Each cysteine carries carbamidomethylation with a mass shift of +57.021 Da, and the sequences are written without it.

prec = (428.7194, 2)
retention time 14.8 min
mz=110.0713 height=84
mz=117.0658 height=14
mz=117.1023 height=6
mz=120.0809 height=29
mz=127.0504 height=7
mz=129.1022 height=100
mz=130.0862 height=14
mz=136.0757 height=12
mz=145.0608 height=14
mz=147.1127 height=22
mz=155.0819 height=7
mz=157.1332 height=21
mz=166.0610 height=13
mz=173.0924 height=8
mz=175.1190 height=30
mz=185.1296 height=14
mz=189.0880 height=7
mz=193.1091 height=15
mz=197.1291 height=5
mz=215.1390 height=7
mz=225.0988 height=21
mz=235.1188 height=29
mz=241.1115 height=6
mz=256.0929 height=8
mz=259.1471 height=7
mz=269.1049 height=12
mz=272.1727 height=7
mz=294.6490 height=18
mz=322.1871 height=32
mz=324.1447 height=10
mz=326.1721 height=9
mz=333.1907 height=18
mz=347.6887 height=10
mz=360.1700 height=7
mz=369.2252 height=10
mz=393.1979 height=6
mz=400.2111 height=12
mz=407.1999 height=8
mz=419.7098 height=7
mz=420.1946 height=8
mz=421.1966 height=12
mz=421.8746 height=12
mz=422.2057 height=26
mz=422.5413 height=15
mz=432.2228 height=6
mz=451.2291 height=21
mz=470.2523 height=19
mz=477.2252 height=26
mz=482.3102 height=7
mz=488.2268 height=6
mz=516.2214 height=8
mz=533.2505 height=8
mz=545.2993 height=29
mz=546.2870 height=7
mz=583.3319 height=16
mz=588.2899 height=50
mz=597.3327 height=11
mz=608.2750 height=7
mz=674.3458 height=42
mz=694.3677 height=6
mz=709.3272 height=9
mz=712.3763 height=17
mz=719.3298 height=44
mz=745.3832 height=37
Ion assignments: 147.1127 = y1 | 333.1907 = y2 | 470.2523 = y3 | 583.3319 = y4 | 712.3763 = y5 | 400.2111 = y6²⁺ | 145.0608 = b2 | 129.1022 = y1-H2O | 130.0862 = y1-NH3 | 694.3677 = y5-H2O | 347.6887 = y5-H2O²⁺ | 127.0504 = b2-H2O | 256.0929 = b3-H2O | 117.0658 = a2 | 419.7098 = parent-H2O²⁺ | 110.0713 = imm(H)
Interpretation: GSELHWK
Conf.: high
Modified residues: none
Chemical formula: C39H57N11O11
Calculated monoisotopic mass: 855.4239 Da
Mass error: +0.4 ppm
Share of listed intensity explained: 33%
Bond coverage: 6 of 6
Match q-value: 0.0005
Source protein: Kinesin-like protein KIF1B (Kif1b, Q60575)
Position in protein: 1303-1309
Protein's organism: Mus musculus
Residues whose order the peaks leave open: none

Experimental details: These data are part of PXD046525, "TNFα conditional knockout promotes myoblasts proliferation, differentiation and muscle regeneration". Organism of origin: Mus musculus. Recorded for this sample: material: primary myoblasts; genotype: floxed control (Tnf flox); time: 2 days differentiation; extract: cytoplasmic protein fraction. Protease used: trypsin. The instrument in this experiment was Orbitrap Exploris 480; ions were fragmented by HCD.